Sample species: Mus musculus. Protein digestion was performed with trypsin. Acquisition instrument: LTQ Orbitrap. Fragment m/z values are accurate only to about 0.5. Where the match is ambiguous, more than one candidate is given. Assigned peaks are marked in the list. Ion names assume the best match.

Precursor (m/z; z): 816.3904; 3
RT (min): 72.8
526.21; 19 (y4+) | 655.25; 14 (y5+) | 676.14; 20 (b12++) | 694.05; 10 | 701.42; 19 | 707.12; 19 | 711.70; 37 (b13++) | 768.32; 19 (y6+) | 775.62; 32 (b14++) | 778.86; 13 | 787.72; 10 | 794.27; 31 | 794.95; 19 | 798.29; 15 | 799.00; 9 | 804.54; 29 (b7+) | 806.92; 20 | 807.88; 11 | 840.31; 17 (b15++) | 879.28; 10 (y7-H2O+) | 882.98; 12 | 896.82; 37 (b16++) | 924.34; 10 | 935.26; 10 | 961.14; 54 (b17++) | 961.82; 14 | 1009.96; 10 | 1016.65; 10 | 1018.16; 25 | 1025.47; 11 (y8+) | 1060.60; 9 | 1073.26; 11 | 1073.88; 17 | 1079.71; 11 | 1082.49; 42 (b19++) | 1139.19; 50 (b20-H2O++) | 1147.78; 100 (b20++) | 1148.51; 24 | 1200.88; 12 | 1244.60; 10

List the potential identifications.
C[Carbamidomethyl]R[Label:13C(6)]PSLPSESMEAAQELENQMK[Label:13C(6)]
Match probability: 99%
Could also be: none close

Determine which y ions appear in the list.
y4, y5, y6 and y8.

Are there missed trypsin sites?
No missed sites.